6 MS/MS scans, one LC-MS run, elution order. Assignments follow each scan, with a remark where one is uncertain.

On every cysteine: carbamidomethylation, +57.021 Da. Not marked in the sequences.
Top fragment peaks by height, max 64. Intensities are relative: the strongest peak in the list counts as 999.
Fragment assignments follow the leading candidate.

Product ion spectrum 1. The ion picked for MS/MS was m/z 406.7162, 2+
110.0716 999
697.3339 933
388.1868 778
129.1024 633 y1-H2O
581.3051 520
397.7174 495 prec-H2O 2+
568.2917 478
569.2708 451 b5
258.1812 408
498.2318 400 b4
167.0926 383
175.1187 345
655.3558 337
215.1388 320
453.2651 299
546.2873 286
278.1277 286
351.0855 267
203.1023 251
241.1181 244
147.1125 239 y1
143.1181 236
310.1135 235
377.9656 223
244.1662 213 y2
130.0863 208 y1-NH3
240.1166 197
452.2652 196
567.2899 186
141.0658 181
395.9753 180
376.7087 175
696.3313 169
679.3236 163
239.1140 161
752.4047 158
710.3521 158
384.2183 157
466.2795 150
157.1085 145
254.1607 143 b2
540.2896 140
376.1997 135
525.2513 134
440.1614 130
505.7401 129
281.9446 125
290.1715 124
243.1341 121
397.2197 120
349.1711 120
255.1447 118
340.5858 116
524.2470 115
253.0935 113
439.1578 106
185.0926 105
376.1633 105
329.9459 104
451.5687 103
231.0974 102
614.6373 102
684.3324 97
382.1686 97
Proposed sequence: RPEDAPK (confidence 55%)
Precursor neutral mass: 811.418 Da

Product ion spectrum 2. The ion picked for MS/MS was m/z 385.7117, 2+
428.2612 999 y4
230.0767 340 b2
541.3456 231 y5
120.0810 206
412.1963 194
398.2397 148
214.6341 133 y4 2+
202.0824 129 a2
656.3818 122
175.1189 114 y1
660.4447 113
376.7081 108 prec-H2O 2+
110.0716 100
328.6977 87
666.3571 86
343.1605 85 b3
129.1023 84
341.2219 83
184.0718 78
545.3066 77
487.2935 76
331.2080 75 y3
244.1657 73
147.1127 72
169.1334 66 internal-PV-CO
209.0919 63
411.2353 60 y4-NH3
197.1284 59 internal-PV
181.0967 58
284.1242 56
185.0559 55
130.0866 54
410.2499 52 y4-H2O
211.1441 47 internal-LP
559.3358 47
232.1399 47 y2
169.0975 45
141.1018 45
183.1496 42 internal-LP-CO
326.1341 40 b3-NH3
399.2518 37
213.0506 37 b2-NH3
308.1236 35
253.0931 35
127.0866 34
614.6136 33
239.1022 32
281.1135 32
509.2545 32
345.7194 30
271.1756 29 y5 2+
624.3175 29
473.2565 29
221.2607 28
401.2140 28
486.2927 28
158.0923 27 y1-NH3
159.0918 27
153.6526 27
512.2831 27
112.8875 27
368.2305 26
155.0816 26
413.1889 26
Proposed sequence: NDLPVGR (confidence 99%)
Calculated mass: 769.4083 Da | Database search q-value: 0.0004 | Precursor neutral mass: 769.409 Da | Peptide ends: one end was not made by the enzyme

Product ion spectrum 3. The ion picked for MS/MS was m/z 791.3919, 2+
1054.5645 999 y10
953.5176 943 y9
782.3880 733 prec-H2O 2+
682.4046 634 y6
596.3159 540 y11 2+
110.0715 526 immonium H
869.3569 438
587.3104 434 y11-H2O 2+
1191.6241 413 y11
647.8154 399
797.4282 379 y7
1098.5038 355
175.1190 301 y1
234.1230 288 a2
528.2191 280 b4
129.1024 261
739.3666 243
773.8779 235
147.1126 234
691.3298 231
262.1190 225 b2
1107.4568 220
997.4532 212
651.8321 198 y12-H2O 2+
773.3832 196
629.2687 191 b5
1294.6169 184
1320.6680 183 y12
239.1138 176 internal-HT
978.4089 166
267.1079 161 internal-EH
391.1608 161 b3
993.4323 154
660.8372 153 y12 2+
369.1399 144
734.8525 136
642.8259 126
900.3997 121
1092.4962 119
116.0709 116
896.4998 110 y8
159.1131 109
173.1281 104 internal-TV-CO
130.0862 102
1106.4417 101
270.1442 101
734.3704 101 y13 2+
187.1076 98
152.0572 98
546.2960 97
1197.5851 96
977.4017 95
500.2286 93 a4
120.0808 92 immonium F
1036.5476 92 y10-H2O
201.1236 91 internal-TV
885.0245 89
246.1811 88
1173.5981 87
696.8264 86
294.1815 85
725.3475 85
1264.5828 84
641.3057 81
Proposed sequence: NFEHTGVDGHTVLR (confidence 99%)
Calculated mass: 1580.7696 Da | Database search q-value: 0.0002 | Precursor neutral mass: 1580.769 Da | Peptide ends: one end was not made by the enzyme

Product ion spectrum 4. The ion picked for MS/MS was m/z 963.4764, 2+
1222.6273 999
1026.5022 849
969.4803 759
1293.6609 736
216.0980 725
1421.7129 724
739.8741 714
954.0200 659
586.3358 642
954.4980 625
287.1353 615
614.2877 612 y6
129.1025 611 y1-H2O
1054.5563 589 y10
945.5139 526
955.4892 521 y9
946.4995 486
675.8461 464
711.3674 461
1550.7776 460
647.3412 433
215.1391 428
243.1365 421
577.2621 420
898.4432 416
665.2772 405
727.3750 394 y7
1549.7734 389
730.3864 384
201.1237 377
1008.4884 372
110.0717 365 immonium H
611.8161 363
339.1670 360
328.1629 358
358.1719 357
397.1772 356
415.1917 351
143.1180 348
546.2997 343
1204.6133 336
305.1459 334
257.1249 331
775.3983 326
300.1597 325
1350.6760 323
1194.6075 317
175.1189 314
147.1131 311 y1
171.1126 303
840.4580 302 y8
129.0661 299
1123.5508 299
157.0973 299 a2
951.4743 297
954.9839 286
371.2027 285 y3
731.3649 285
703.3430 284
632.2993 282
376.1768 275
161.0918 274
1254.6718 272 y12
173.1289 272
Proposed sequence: SPQENDTVVDILGDAHSK picked at isotope +1 (confidence 85%)
Calculated mass: 1923.9174 Da | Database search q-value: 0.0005 | Precursor neutral mass: 1924.938 Da (M+1 peak)

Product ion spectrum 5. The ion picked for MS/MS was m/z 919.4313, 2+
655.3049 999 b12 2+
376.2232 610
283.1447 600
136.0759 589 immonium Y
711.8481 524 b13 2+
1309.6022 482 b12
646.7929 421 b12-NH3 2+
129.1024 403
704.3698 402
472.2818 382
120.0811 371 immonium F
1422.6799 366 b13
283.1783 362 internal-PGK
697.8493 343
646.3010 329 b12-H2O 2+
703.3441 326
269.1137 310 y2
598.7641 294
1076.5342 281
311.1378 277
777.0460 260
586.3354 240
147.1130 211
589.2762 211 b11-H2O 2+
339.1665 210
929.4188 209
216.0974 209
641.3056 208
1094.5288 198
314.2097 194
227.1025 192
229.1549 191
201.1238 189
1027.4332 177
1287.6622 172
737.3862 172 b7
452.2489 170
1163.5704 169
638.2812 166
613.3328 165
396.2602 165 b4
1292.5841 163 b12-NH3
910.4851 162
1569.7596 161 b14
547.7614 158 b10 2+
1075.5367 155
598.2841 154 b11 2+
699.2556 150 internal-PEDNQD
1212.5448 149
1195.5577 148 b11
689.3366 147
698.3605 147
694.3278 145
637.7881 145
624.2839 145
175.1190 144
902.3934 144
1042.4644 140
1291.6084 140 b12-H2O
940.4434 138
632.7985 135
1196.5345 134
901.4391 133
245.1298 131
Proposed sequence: LPGKPEDNQDTNIFYS (confidence 85%)
Calculated mass: 1836.8530 Da | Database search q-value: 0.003 | Precursor neutral mass: 1836.848 Da | Peptide ends: one end was not made by the enzyme

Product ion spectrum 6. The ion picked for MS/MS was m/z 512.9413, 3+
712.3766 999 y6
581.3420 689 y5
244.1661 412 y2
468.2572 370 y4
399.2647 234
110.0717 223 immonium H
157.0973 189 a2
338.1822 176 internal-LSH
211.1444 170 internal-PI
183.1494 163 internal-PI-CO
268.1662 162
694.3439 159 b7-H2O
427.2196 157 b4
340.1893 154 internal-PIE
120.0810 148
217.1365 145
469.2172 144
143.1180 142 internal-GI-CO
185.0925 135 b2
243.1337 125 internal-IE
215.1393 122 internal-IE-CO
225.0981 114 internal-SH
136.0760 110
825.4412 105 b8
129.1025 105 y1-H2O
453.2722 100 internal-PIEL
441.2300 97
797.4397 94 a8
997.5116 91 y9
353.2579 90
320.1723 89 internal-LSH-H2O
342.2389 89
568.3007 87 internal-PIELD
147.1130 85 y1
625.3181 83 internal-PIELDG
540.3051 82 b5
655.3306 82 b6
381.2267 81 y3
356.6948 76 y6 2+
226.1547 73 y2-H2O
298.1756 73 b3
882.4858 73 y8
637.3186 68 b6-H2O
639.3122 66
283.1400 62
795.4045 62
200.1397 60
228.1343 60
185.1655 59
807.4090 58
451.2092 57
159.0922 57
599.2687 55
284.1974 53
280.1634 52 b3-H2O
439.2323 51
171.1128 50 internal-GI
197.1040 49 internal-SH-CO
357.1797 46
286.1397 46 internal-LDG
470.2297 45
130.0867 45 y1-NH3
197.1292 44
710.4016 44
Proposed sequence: SPIELDGIMLSHPK (confidence 98%)
Calculated mass: 1535.8018 Da | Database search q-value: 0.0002 | Precursor neutral mass: 1535.802 Da | Peptide ends: one end was not made by the enzyme

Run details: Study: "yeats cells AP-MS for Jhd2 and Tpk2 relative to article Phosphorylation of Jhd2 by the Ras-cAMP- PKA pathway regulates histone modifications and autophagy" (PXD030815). Species sampled: Saccharomyces cerevisiae. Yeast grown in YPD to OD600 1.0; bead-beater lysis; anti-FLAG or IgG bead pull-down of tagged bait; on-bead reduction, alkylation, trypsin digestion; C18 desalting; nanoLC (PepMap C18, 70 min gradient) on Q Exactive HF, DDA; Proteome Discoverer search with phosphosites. Experimental condition: material: affinity-purified protein complexes from cell lysate; medium: YPD rich medium; time: grown to OD600 1.0; extract: anti-FLAG or IgG bead affinity purification, on-bead trypsin digest. Peptides were produced with trypsin as the protease. Fragmentation was carried out by HCD, with Q Exactive HF as the instrument.